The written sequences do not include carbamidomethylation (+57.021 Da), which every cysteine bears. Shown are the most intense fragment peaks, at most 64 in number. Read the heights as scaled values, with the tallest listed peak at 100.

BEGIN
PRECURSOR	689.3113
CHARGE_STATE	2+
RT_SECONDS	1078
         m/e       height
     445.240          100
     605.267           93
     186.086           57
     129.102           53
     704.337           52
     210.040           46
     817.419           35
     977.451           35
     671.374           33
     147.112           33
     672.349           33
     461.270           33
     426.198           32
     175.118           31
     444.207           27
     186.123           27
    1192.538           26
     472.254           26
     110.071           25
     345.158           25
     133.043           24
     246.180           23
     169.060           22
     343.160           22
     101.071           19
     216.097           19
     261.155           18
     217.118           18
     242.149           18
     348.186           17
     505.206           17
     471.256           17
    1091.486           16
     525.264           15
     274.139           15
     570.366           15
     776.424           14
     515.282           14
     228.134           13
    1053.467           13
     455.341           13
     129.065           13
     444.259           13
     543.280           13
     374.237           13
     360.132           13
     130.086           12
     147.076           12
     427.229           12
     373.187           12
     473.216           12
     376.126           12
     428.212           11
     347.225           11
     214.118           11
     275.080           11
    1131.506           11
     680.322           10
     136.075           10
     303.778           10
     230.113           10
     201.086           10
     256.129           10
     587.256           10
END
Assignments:
mz,ion
101.071,Imm-Q
129.102,y1-H2O+
130.086,y1-NH3+
133.043,Imm-C(cam)
147.112,y1+
169.060,b2-NH3+
186.086,b2+
261.155,y2+
348.186,y3+
373.187,internal CLV
376.126,internal TNC
427.229,y4-H2O+
428.212,y4-NH3+
445.240,y4+
587.256,y5-H2O+
605.267,y5+
704.337,y6+
817.419,y7+
977.451,y8+
1091.486,y9+
1192.538,y10+
Shortlist:
1. GQTNCLVCPSNK	secure, 99%
Molecular formula: C54H92N18O20S2; Monoisotopic mass: 1376.6177 Da; Precursor mass error: -7.0 ppm; Share of listed intensity explained: 46%; Backbone bonds with an ion: 10 of 11; From protein: Sushi, von Willebrand factor type A, EGF and pentraxin domain-containing protein 1-like (LOC116290653, A0A6P8HLT5); Location: 731-742; Specificity: one end was not made by the enzyme

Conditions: Sample source (organism): Actinia fragacea. Sample details: extract: SDT buffer protein extract, trypsin digest. The peptides come from proteins digested with trypsin. For these measurements the instrument was Q Exactive HF and fragmentation was done by HCD.